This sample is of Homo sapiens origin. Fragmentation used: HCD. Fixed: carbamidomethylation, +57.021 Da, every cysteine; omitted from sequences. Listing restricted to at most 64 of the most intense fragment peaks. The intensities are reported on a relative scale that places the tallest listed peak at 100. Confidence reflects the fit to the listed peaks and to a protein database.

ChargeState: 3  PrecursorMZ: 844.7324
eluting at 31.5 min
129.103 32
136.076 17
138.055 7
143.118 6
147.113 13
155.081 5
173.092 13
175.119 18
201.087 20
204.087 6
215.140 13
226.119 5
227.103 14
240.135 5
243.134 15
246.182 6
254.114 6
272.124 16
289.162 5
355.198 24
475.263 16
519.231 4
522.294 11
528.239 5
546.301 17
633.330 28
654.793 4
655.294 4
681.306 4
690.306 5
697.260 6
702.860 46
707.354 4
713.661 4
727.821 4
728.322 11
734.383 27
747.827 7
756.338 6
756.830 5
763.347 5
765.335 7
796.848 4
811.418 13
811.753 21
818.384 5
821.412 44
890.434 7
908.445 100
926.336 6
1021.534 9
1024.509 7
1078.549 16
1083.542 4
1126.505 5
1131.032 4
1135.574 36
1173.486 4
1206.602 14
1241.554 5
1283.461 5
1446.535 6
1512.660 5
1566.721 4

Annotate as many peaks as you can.
908.445 -> y9, 821.412 -> y8, 1135.574 -> y12, 633.330 -> y6, 734.383 -> y7, 355.198 -> internal PEK, 201.087 -> b2, 175.119 -> y1, 546.301 -> y5, 475.263 -> y4, 1078.549 -> y11, 272.124 -> b3, 1206.602 -> y13, 227.103 -> internal PE, 173.092 -> a2, 1021.534 -> y10, 747.827 -> b16-NH3++, 890.434 -> y9-H2O, 254.114 -> b3-H2O, 756.338 -> b16++, 226.119 -> internal PQ, 240.135 -> internal AAP, 289.162 -> y2, 690.306 -> b14-H2O++, 1131.032 -> y23++, 727.821 -> b15++, 655.294 -> b13-H2O++ 13C, 654.793 -> b13-H2O++, 1566.721 -> y17

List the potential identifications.
EAAPEKPQDDSGTAGGISSTSASVNR [near certain, 99%]

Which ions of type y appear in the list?
y1, y2, y4, y5, y6, y7, y8, y9, y10, y11, y12, y13, y17 and y23.

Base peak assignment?
m/z 908.445 = y9; the last 9 residues (SSTSASVNR), charge 1+.

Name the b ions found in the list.
b2, b3, b15 and b16.